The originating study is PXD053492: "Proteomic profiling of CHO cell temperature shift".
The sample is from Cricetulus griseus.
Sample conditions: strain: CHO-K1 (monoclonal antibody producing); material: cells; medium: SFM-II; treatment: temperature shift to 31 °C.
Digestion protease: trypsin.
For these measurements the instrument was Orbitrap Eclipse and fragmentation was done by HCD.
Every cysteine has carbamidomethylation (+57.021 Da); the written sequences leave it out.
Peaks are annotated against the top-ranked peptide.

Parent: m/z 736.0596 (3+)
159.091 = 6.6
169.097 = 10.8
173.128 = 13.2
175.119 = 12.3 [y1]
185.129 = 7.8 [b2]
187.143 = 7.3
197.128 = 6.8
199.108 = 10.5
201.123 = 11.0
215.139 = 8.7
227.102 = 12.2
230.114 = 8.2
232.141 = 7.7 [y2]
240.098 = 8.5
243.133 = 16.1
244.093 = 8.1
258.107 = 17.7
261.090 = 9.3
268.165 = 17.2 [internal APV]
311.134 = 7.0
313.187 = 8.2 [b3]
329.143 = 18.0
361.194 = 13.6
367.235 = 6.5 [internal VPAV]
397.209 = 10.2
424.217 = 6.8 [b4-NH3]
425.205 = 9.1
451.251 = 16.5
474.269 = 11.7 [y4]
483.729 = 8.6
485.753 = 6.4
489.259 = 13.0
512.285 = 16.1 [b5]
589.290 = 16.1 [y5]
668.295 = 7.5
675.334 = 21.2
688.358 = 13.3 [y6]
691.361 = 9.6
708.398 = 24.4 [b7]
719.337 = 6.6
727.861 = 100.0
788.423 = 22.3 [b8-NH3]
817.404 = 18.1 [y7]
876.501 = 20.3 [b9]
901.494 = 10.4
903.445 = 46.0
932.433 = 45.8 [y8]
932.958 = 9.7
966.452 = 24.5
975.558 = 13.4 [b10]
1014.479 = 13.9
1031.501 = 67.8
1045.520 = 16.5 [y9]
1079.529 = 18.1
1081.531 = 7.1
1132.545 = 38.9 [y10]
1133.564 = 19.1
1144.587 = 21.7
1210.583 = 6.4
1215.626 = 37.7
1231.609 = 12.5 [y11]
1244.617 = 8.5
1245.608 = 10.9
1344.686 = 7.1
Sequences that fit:
* LAQQAPVPAVVSIDEVDLEGR, 99%
Precursor error: -3.2 ppm
Bond coverage: 15 of 20
Precursor neutral mass: 2205.157 Da
Stretches of unproven order: L1-A2, Q4-A5, P6-V7, P8-A9, L18-E19